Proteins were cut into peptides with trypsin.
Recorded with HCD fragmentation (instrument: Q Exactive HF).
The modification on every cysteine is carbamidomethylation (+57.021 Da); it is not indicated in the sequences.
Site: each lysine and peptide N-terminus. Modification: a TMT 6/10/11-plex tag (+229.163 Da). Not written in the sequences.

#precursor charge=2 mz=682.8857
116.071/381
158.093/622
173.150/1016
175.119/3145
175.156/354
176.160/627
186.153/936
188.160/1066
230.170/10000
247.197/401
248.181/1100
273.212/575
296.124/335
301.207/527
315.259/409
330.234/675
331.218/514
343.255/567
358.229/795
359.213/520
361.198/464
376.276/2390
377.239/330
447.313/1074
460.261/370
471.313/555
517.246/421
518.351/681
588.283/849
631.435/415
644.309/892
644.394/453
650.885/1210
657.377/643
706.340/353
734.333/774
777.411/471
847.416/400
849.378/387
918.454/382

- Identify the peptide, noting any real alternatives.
  - QCSELAAK, probability 99%

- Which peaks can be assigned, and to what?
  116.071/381 ?
158.093/622 ?
173.150/1016 ?
175.119/3145 ?
175.156/354 ?
176.160/627 ?
186.153/936 ?
188.160/1066 ?
230.170/10000 whole tag
247.197/401 ?
248.181/1100 ?
273.212/575 ?
296.124/335 ?
301.207/527 ?
315.259/409 ?
330.234/675 a1
331.218/514 ?
343.255/567 ?
358.229/795 b1
359.213/520 ?
361.198/464 ?
376.276/2390 y1
377.239/330 ?
447.313/1074 y2
460.261/370 ?
471.313/555 ?
517.246/421 ?
518.351/681 y3
588.283/849 ?
631.435/415 y4
644.309/892 ?
644.394/453 ?
650.885/1210 ?
657.377/643 ?
706.340/353 a4
734.333/774 b4
777.411/471 ?
847.416/400 b5
849.378/387 ?
918.454/382 b6